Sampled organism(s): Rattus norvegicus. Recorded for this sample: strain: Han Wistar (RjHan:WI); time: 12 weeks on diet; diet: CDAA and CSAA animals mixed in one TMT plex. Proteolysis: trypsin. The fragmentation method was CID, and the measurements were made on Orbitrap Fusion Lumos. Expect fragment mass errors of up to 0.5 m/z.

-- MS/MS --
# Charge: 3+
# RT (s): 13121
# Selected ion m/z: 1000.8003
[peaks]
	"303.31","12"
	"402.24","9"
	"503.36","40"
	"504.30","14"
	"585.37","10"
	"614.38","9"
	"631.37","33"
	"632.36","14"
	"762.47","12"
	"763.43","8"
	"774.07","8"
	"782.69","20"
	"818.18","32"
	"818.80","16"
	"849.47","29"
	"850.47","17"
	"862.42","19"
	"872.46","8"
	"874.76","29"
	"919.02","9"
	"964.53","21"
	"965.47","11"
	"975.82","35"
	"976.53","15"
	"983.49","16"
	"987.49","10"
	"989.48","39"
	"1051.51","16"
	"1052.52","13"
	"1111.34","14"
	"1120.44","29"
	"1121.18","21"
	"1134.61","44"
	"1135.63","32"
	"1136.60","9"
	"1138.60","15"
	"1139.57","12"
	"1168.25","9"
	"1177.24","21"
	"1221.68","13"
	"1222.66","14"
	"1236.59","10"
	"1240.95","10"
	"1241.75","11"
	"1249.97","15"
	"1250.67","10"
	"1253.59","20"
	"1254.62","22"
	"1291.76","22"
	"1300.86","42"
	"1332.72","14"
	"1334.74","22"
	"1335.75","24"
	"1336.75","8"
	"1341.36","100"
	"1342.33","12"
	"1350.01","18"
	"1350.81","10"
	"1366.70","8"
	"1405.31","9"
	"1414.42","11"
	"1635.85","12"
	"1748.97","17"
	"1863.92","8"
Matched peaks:
y_2 +QR: 303.31
y_3 +V: 402.24
y_4 +T: 503.36
y_5 +Q: 631.37
y_6 +M: 762.47
y_7 +S: 849.47
y_8 +N(deam): 964.53
y_9 +S: 1051.51
y_10 +S: 1138.60
y_11 +D: 1253.59
y_12 +L: 1366.70
b_3 +(tmt)-LLE: 585.37
b_6 +DGD: 872.46
b_7 +D: 987.49
b_8 +F: 1134.61
b_9 +S: 1221.68
b_10 +L: 1334.74
b_12^2+ +ND: 782.69
b_13^2+ +A: 818.18
b_14^2+ +L: 874.76
b_16^2+ +DS: 975.82
b_21^2+: 1249.97
b_23^2+ +TV: 1350.01
y_5-NH3: 614.38
y_11-NH3: 1236.59
y_4 isotope: 504.30
y_5 isotope: 632.36
y_7 isotope: 850.47
y_8 isotope: 965.47
y_9 isotope: 1052.52
b_8 isotope: 1135.63
y_10 isotope: 1139.57
b_10 isotope: 1335.75
Proposed sequence: (tmt)-LLEDGDDFSLNDALDSSN(deam)SMQTVQR
Confidence in the match: 75%
Lower-ranked matches: (tmt)-LLEDGDDFSLNDALDSSNSMQ(deam)TVQR, probability 20%
Protein's organism: Rattus norvegicus; Measured neutral mass: 2999.379 Da